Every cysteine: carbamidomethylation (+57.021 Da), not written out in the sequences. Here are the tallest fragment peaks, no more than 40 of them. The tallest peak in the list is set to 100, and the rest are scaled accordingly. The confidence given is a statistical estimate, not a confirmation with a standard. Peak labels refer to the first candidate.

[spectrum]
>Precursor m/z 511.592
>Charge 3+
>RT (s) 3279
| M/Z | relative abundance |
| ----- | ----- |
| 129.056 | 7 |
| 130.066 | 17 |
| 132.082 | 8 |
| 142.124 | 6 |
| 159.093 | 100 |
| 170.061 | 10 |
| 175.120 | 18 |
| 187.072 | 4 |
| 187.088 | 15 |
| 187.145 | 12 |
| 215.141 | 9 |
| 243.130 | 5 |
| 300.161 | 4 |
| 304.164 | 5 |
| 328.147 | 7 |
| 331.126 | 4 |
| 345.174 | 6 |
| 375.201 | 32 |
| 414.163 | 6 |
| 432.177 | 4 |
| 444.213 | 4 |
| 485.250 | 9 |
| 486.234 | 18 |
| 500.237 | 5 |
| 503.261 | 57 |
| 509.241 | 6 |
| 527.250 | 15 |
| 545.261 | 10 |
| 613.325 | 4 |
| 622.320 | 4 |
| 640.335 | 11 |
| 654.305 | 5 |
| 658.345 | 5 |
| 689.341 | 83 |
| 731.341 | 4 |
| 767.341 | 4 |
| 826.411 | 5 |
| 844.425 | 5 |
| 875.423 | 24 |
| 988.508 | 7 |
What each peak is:
  159.09 W immonium
  689.34 y5
  503.26 y4
  375.20 y3
  875.42 y6
  486.23 y4-NH3
  175.12 y1
  527.25 b6-H2O
  187.15 a2
  640.34 b7-H2O
  545.26 b6
  215.14 b2
  485.25 y4-H2O
  988.51 y7
  345.17 y5++
  658.35 b7
  844.43 b8
  826.41 b8-H2O
  243.13 y4-H2O++
  304.16 y2
  187.07 internal GE
  331.13 internal GSGE
Putative peptide: LTGSGELWWQAER
Certainty: 99%
Mods: none; Elemental formula: C69H101N19O21; Theoretical neutral mass: 1531.7419 Da; Explained intensity: 79%; Cleavages seen: 8 of 12; From protein: T-cell surface glycoprotein CD4 (CD4, P01730); Position in protein: 232-244; Precursor neutral mass: 1531.754 Da; Residues the ladder does not order: L1-T2, G3-E6

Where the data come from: The biological source of the sample is Homo sapiens. The proteins were cleaved with trypsin. Fragmentation | HCD.